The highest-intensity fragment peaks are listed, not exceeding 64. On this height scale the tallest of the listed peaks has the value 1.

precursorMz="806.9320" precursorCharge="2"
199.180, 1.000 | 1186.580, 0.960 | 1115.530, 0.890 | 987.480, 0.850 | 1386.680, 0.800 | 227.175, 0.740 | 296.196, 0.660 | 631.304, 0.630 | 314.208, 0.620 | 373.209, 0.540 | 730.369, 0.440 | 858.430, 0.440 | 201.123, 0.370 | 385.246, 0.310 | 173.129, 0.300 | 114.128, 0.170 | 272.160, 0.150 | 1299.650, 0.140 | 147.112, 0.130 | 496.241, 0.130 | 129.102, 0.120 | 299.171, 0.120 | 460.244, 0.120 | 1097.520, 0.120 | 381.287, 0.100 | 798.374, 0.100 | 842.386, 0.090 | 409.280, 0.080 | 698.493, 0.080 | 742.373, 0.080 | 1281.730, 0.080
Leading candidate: ILSLAQEQVGNSPEK
ID confidence: 0.99
Also possible: none
Modifications: none
Matched intensity: 92%
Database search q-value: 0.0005
Neutral mass: 1611.849 Da
Residues the ladder does not order: G10-N11, P13-E14
Labelled peaks: y1 = 147.11, y3 = 373.21, y4 = 460.24, y6 = 631.30, y7 = 730.37, y8 = 858.43, y9 = 987.48, y10 = 1115.53, y11 = 1186.58, y12 = 1299.65, y13 = 1386.68, b2 = 227.18, b3 = 314.21, y1-H2O = 129.10, y10-H2O = 1097.52, b3-H2O = 296.20, b4-H2O = 409.28, a2 = 199.18, internal LS-CO = 173.13, internal LS = 201.12, internal SLA = 272.16, internal LSLA = 385.25

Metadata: The sample was sourced from Mus musculus. The sample: material: brain. Protease: trypsin. Analysis was carried out on Q Exactive.